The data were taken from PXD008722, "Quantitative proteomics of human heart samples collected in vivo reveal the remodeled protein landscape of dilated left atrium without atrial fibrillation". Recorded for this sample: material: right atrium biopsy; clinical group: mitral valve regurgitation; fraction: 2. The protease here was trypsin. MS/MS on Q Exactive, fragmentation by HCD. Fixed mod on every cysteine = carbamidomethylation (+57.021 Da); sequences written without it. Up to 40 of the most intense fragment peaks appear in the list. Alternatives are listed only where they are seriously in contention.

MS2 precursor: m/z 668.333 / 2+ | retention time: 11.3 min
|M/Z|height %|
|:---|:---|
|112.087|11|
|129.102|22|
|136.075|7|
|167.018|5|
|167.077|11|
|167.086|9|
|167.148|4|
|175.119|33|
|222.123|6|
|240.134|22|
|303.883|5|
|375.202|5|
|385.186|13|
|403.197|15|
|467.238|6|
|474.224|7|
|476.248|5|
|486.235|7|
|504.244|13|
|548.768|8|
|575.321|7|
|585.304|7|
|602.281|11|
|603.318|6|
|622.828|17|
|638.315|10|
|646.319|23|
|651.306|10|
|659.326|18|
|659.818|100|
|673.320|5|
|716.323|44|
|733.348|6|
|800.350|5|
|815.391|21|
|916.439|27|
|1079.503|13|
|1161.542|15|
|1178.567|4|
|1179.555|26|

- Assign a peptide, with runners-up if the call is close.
  1. [Gln->pyro-Glu]-QKYTVNQCRR - high

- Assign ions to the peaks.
  175.119 = y_1 | 733.348 = y_5 | 467.238 = y_7++ | 548.768 = y_8++ | 240.134 = b_2 | 403.197 = b_3 | 504.244 = b_4 | 603.318 = b_5 | 1161.542 = b_9 | 474.224 = y_3-NH3 | 602.281 = y_4-NH3 | 716.323 = y_5-NH3 | 815.391 = y_6-NH3 | 916.439 = y_7-NH3 | 1079.503 = y_8-NH3 | 222.123 = b_2-H2O | 385.186 = b_3-H2O | 486.235 = b_4-H2O | 585.304 = b_5-H2O | 375.202 = a_3 | 476.248 = a_4 | 575.321 = a_5 | 659.326 = precursor-H2O++ | 659.818 = precursor-NH3++ | 112.087 = imm. R-NH3 | 136.075 = imm. Y

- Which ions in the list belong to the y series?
  y1, y5, y7 and y8.

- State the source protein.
  Ceruloplasmin (CP, P00450), residues 711 to 720.

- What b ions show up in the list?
  b2, b3, b4, b5 and b9.